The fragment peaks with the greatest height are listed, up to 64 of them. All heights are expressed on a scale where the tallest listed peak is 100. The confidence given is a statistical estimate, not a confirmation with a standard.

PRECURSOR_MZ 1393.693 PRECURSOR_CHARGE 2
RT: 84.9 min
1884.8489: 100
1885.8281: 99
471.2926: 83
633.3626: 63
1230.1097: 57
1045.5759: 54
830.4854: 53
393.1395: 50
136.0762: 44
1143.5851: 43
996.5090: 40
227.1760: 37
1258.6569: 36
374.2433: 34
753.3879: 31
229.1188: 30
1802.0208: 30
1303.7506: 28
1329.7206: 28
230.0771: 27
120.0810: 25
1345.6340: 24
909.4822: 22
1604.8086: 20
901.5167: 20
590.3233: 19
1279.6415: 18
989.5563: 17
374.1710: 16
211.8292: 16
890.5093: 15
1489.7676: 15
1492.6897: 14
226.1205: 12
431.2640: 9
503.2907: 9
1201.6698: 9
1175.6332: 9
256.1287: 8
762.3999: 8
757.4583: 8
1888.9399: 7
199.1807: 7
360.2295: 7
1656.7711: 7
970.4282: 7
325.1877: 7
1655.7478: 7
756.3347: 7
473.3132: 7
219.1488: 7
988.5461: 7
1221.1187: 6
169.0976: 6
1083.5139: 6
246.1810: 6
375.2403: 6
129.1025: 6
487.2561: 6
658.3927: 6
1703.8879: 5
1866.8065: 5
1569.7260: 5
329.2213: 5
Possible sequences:
  VEVPASWENAVDADKGEVKEPEFIK (confidence 0.99)
Matched intensity: 26%; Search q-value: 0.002; Species: Clostridioides difficile; Order not shown by the fragments: V1-E2, P4-E8, N9-A10, A13-D14, G16-E17, P21-K25
Fragment assignments: 120.08 immonium F | 129.10 y1-H2O | 229.12 b2 | 256.13 internal PAS | 374.17 internal PEF | 487.26 internal PEFI | 633.36 y5 | 762.40 y6 | 890.51 y7 | 989.56 y8 | 1083.51 b10 | 1175.63 y10 | 1221.12 y22-H2O²⁺ | 1230.11 y22²⁺ | 1279.64 y23²⁺ | 1303.75 y11 | 1489.77 y13 | 1604.81 y14 | 1703.89 y15 | 1888.94 y17

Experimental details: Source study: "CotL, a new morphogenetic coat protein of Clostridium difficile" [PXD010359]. The biological material was derived from Clostridioides difficile 630. The sample: strain: 630; material: spores; extract: total spore proteins, urea 8 M. Protease: trypsin. Measured on Q Exactive HF (HCD).